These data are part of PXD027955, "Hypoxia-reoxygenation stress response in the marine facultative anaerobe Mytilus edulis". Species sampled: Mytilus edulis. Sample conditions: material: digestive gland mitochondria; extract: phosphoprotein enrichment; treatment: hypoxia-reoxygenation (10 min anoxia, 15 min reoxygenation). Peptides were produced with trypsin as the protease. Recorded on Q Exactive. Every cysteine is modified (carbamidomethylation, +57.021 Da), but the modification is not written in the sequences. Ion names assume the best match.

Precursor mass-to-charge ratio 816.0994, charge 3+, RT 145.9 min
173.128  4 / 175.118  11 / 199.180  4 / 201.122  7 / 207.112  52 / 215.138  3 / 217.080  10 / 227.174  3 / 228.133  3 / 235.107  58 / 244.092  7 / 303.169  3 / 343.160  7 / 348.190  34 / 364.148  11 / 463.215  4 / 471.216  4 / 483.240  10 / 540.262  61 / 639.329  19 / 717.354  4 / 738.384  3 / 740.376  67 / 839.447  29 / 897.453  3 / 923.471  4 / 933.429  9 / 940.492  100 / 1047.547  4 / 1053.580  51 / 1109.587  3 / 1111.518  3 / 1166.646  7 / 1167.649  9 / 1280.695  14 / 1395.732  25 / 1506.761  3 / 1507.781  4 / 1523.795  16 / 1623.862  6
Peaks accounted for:
173.128  int. LS-CO
175.118  y1
199.180  int. LL-CO
201.122  int. LS
207.112  a2
215.138  int. IT
217.080  int. SE
227.174  int. LL
228.133  int. VQ
235.107  b2
244.092  int. QD
343.160  int. VQD
348.190  b3
364.148  int. SEF
463.215  int. SEFV
471.216  int. QDNL
483.240  y5
540.262  y6
639.329  y7
740.376  y8
839.447  y9
923.471  b8
940.492  y10
1053.580  y11
1166.646  y12
1167.649  y12 isotope
1280.695  y13
1395.732  y14
1506.761  b13
1523.795  y15
Candidate peptides:
  SFLLSEFVQDNLITVTVGGGGHR (confidence 99%)
Mods: none
Elemental formula: C109H172N30O34
Calculated monoisotopic mass: 2445.2652 Da
Bond coverage: 14 of 22
Protein match: SLC25A12_13 (MEDL_17597, A0A8S3R2V2)
Location: 225-247
Organism: Mytilus edulis
Precursor neutral mass: 2445.276 Da
Order not fixed by the main ion series: S1-F2, L4-V8, G19-H22